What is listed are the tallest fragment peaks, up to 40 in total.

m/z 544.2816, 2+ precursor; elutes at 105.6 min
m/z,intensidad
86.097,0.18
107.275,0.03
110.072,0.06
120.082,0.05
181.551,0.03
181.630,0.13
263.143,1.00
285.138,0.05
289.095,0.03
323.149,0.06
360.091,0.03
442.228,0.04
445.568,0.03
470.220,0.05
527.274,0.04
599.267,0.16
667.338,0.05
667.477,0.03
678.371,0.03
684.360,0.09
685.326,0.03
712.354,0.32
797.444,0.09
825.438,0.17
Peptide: GQHFELLPF
Certainty: 0.99
Modifications: none
Chemical formula: C53H74N12O13
Calculated mass: 1086.5498 Da
Explained intensity: 83%
Backbone bonds with an ion: 5 of 8
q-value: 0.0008
Termini: one end was not made by the enzyme
Peak assignments: 263.143: y2, 712.354: b6, 86.097: L/I immonium, 825.438: b7, 599.267: b5, 797.444: a7, 684.360: a6, 323.149: b3, 110.072: H immonium, 470.220: b4, 120.082: F immonium, 285.138: int. HF, 442.228: a4

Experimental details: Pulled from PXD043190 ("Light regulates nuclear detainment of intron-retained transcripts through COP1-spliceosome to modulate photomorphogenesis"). The sample was sourced from Arabidopsis thaliana. Conditions of this sample: genotype: DCS1 overexpression (YFP tag); treatment: immunoprecipitation bait DCS1 (YFP tag). The sample was digested using trypsin. Spectra were recorded on Orbitrap Fusion using HCD fragmentation.